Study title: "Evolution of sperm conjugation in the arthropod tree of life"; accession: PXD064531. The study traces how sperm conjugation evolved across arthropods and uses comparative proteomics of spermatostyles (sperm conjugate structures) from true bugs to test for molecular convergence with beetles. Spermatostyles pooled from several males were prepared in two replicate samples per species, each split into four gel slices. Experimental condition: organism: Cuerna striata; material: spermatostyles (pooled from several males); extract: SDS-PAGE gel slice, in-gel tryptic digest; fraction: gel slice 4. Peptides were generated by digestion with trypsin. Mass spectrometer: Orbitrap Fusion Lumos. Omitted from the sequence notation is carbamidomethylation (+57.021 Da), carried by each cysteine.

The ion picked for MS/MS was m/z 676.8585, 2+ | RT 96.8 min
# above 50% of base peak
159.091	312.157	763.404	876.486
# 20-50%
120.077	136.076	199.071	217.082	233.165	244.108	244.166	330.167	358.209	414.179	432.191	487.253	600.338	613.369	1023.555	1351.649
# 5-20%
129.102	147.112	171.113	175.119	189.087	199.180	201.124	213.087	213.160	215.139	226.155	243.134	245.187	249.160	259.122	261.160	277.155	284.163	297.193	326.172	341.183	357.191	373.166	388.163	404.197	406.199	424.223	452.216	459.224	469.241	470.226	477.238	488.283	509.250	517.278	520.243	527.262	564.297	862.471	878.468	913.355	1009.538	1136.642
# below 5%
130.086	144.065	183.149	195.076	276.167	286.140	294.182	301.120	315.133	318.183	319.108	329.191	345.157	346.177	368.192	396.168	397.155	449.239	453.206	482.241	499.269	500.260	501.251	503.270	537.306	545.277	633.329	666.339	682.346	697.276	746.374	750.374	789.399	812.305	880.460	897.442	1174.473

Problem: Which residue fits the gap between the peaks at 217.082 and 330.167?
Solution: The peaks are 113.085 apart, matching leucine or isoleucine (L/I) with residue mass 113.084.

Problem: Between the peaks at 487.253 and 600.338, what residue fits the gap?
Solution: The gap equals 113.085 and corresponds to leucine or isoleucine (L/I), which has a residue mass of 113.084.

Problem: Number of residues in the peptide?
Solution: A total of 11 residues.

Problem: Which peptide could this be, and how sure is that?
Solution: DTLFIYLENPK
P(correct): 99%

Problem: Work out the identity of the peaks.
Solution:
129.10,y1-H2O
130.09,y1-NH3
136.08,Y immonium
147.11,y1
189.09,a2
199.07,b2-H2O
215.14,internal TL
217.08,b2
226.16,y2-H2O
233.17,internal LF-CO
243.13,internal LE
244.17,y2
249.16,internal IY-CO
261.16,internal LF
277.16,internal IY
312.16,b3-H2O
330.17,b3
341.18,y3-NH3
358.21,y3
406.20,internal YLE
424.22,internal FIY
449.24,a4
459.22,b4-H2O
469.24,y4-H2O
470.23,y4-NH3
477.24,b4
487.25,y4
503.27,y8-H2O++
520.24,internal YLEN
537.31,internal LFIY
600.34,y5
746.37,y6-NH3
763.40,y6
876.49,y7
1023.56,y8
1136.64,y9

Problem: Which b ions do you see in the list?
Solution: b2, b3 and b4.

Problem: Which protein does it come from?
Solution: Cytochrome c domain-containing protein (g.28514, A0A1B6G692, Cuerna arida), residues 67 to 77 (other genes whose proteins hold it: 2).